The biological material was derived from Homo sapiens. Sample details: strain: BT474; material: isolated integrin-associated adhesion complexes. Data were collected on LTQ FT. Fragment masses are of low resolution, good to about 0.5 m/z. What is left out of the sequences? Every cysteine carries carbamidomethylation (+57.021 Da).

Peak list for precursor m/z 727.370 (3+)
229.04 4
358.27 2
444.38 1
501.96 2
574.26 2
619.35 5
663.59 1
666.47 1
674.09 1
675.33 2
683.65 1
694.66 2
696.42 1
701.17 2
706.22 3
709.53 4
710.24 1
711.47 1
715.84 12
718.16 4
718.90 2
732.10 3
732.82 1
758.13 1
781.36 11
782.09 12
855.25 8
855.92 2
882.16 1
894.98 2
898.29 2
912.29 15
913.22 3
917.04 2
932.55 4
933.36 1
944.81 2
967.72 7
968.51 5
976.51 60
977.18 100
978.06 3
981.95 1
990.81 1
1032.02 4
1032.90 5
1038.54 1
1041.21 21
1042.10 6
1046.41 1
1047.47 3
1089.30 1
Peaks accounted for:
mz,ion
675.33,y11^2
732.10,y12^2
781.36,y13^2
855.25,y14^2
912.29,y15^2
976.51,y16^2
1041.21,y17^2
229.04,b2
619.35,b5
718.16,b6
1032.02,y17-H2O^2
701.17,b6-NH3
Proposed peptide: VEENFVILFSDLTMHELK(+15.99), secure
Modifications: oxidation on K18 | Calculated mass: 2179.0871 Da | Precursor neutral mass: 2179.088 Da